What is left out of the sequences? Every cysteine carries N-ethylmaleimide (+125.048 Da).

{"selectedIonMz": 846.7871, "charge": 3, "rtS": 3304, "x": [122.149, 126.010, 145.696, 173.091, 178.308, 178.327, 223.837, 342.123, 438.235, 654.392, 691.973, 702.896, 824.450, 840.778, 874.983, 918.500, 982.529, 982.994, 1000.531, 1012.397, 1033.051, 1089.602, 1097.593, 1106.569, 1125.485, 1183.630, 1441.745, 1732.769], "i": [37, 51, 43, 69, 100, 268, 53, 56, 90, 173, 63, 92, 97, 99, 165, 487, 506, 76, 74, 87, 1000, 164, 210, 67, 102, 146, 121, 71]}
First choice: TASTLTQSTSRPPIPSTSAPALTPR (highly likely)
Calculated mass: 2537.3449 Da
Precursor mass error: -2.1 ppm
Explained intensity: 76%
Source protein: Uncharacterized protein (FGENESH: predicted gene_7.368, A0A0K3CHK7)
Location: 557-581
Protein's organism: Rhodotorula toruloides
Residues whose order the peaks leave open: T1-A2, S3-T4, S10-R11, P12-I14, S16-A19, P20-R25
Interpreted peaks: 1033.051 [y20++], 982.529 [y19++], 918.500 [y18++], 1097.593 [y11], 654.392 [y6], 874.983 [y17++], 1089.602 [y21++], 1183.630 [y23++], 1441.745 [b14], 840.778 [precursor-H2O+++], 824.450 [y16++], 702.896 [y14++], 982.994 [b20-NH3++], 1000.531 [y10], 173.091 [b2]

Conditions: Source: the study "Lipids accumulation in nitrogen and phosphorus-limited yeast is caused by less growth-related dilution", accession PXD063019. The study's record names Yarrowia lipolytica and Rhodotorula toruloides. Experimental condition: strain: IFO0880; material: cells; method: label-free data-dependent acquisition, Orbitrap Fusion Lumos. Digest: trypsin. Which fragmentation method? HCD.